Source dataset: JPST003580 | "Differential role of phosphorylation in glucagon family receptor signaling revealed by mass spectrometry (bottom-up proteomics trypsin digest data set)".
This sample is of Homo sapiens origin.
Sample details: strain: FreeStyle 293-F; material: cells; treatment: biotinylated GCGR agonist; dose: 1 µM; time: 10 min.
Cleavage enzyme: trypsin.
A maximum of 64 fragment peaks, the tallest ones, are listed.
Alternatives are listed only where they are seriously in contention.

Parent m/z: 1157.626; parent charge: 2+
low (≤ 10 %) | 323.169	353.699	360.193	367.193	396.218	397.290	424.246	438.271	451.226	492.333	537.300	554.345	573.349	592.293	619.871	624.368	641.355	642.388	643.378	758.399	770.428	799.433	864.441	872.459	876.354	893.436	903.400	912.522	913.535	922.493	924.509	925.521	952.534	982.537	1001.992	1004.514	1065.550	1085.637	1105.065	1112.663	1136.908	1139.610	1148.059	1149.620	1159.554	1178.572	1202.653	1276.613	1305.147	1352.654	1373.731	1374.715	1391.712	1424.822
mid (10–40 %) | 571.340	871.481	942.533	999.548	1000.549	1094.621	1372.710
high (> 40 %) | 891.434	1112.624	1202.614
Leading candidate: IASSIVAQTAGIPTLPW[+31.9898]SGSGLR
Match probability: 35%
Neutral mass: 2313.237 Da
Peak annotations: 1202.614 -> y(11)+; 1112.624 -> b(12)+; 891.434 -> y(8)+; 1094.621 -> b(12)-H2O+; 1372.710 -> y(13)+; 999.548 -> b(11)+; 942.533 -> b(10)+; 571.340 -> b(6)+; 871.481 -> b(9)+; 642.388 -> b(7)+; 924.509 -> b(10)-H2O+; 770.428 -> b(8)+; 1004.514 -> y(9)+; 624.368 -> b(7)-H2O+; 872.459 -> y(17)++; 1065.550 -> y(21)++; 982.537 -> b(11)-NH3+